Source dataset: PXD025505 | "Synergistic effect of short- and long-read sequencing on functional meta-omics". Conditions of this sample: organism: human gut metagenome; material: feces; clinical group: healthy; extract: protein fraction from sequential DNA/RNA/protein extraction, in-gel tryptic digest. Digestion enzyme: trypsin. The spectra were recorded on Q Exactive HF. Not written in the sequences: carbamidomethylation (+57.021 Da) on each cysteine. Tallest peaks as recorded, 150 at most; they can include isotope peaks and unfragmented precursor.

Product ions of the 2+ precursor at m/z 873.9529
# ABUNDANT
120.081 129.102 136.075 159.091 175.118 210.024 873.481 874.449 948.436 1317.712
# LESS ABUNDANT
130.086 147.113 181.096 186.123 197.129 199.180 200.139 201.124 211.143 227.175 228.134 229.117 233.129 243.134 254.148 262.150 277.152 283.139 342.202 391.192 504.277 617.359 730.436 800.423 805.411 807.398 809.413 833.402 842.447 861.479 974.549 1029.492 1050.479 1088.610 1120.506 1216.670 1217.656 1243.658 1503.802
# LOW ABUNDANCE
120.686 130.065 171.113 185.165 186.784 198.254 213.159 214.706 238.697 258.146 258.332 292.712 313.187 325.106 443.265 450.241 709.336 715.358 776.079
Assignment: M[+15.9949]PGQTGANLMILLESR, probability 0.90
Modified residues: oxidation on M1
Theoretical neutral mass: 1745.8804 Da
Share of listed intensity explained: 19%
Neutral mass: 1745.891 Da
Stretches of unproven order: P2-Q4, G6-A7, N8-L9
Annotated peaks:
  175.118 y1
  181.096 b2-CH4SO
  262.150 y2
  391.192 y3
  504.277 y4
  617.359 y5
  730.436 y6
  800.423 y15++
  861.479 y7
  1088.610 y9
  1216.670 y11
  1317.712 y12